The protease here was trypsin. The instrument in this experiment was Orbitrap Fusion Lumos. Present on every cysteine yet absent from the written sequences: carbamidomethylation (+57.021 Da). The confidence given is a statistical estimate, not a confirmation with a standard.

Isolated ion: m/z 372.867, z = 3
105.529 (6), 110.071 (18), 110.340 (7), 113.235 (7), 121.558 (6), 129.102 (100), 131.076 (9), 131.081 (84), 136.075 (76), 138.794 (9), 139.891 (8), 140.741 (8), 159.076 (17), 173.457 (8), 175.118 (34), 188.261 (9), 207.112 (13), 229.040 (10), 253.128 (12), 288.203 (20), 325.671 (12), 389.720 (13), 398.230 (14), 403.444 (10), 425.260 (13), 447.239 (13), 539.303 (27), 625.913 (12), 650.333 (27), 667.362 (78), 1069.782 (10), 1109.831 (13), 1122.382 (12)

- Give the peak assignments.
  175.118 -> y1, 288.203 -> y2, 425.260 -> y3, 539.303 -> y4, 667.362 -> y5, 398.230 -> y6++, 159.076 -> b2, 650.333 -> y5-NH3, 325.671 -> y5-NH3++, 389.720 -> y6-NH3++, 131.081 -> a2, 110.071 -> immonium H, 136.075 -> immonium Y

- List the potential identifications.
  SAYKQNHLR - 0.99

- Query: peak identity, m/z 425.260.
  That's y3 at m/z 425.260, in other words the last 3 residues (HLR), charge 1+.

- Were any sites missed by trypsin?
  The count is 1, after K4.

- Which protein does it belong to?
  Porin (Fjoh_1926, A5FIK3), residues 74 to 82.